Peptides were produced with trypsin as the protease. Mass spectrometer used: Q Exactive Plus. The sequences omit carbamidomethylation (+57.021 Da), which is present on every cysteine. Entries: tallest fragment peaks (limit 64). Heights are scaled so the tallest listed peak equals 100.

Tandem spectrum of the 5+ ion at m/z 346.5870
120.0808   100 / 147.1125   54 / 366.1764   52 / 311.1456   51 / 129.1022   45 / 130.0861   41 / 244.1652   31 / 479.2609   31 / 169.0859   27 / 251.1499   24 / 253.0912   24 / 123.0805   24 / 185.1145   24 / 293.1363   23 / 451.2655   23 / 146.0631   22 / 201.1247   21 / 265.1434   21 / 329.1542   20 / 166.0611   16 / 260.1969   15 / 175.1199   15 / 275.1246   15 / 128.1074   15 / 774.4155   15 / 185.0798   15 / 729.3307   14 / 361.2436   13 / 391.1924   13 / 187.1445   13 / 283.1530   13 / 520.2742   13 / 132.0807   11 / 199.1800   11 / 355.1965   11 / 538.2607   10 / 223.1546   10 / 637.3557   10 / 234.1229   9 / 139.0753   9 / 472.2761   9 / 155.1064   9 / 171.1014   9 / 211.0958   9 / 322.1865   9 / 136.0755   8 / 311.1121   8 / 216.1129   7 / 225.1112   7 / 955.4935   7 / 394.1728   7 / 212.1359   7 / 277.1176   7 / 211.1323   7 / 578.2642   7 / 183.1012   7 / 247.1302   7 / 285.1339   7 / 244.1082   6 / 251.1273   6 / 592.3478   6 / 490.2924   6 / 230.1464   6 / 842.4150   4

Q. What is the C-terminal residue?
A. Lysine, symbol K.

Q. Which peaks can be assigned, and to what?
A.
| m/z | ion |
|---|---|
| 120.08 | immonium F |
| 147.11 | y1 |
| 366.18 | int(IHD) |
| 129.10 | y1-H2O |
| 130.09 | y1-NH3 |
| 479.26 | b4 |
| 451.27 | a4 |
| 260.20 | y2 |
| 774.42 | y6 |
| 361.24 | y3 |
| 199.18 | a2 |
| 637.36 | y5 |
| 472.28 | y4-H2O |
| 955.49 | b8 |
| 592.35 | b5 |
| 490.29 | y4 |

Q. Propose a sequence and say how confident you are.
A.
1. LIHDLPEHHFETLK: 99%

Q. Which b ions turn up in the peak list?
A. b4, b5 and b8.

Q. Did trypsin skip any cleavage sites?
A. Missed cleavages: none.